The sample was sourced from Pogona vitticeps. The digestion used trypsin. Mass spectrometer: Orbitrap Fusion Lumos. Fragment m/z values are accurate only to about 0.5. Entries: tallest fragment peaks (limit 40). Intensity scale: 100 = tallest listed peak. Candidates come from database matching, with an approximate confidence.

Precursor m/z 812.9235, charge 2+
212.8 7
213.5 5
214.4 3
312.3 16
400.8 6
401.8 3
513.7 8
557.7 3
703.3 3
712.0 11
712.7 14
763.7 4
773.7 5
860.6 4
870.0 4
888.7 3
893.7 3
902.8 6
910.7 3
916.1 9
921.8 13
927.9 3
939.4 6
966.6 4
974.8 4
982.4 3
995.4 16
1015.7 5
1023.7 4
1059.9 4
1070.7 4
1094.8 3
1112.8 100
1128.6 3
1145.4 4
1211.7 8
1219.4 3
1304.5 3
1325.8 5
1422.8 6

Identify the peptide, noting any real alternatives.
MAPNVPLEMELPGVK
Reliability: confident, 99%

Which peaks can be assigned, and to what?
513.7 = y5, 712.0 = y13++, 773.7 = y7, 902.8 = y8, 966.6 = b9-NH3, 1015.7 = y9, 1112.8 = y10, 1211.7 = y11, 1325.8 = y12, 1422.8 = y13

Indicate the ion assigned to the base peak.
For m/z 1112.8, the assignment is y10: the last 10 residues (PLEMELPGVK), charge 1+.